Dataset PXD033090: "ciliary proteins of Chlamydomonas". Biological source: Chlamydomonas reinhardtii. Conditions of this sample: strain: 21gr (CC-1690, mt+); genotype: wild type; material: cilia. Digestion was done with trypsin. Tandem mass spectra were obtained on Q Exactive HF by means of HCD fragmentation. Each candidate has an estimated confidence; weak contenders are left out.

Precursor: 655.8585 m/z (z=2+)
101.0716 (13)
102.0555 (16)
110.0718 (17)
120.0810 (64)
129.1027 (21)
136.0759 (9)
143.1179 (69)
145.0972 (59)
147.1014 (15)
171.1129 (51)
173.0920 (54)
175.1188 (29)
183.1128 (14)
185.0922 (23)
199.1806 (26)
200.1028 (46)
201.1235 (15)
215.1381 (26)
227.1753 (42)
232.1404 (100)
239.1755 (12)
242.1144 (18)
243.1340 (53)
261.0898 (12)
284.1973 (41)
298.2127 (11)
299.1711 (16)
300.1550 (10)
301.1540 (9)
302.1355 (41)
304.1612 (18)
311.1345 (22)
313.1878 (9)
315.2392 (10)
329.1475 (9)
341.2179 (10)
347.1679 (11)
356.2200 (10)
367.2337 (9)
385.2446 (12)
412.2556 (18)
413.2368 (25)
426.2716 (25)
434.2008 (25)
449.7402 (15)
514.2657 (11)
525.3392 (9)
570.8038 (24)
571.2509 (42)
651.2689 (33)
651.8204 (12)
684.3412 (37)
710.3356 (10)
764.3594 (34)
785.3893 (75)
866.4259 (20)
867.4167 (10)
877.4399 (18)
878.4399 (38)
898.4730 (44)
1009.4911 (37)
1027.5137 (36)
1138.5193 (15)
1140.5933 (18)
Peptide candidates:
- GILELTLHSDGR 99%
Modified residues: none
Monoisotopic mass: 1309.6990 Da
Matched intensity: 51%
Protein's organism: Chlamydomonas reinhardtii
Order not fixed by the main ion series: G1-I2
Fragment assignments:
102.0555	immonium E
110.0718	immonium H
143.1179	a_2
171.1129	b_2
175.1188	y_1
199.1806	int. IL-CO
215.1381	int. LT
227.1753	int. IL
232.1404	y_2
243.1340	int. LE
284.1973	b_3
347.1679	y_3
356.2200	int. ILE
385.2446	a_4
413.2368	b_4
434.2008	y_4
449.7402	y_8 2+
514.2657	y_9 2+
570.8038	y_10 2+
571.2509	y_5
684.3412	y_6
785.3893	y_7
898.4730	y_8
1027.5137	y_9
1140.5933	y_10